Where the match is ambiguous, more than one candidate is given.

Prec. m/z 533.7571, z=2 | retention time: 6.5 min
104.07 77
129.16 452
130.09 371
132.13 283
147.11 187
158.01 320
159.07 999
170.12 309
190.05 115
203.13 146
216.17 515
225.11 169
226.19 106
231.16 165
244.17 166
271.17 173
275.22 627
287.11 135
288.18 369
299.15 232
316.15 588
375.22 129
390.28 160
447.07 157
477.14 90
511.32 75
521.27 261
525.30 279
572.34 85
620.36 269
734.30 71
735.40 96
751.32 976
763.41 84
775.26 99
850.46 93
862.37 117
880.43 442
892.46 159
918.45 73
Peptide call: WEMVMDKK
Certainty: almost certain
Modified residues: none; Formula: C47H75N11O13S2; Error: +0.9 ppm; Matched intensity: 49%; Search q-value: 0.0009; Observed mass: 1065.500 Da
Peak identities:
- 104.07: immonium M
- 129.16: y1-18
- 147.11: y1
- 275.22: y2
- 288.18: a2
- 299.15: b2-17
- 316.15: b2
- 390.28: y3
- 447.07: b3
- 521.27: y4
- 620.36: y5
- 734.30: y6-17
- 751.32: y6
- 862.37: y7-18
- 880.43: y7

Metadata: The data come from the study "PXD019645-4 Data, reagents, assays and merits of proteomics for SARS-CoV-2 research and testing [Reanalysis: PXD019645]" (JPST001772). enzyme=trypsin. Mass spectrometer: Orbitrap Fusion Lumos. Fragment masses are of low resolution, good to about 0.5 m/z.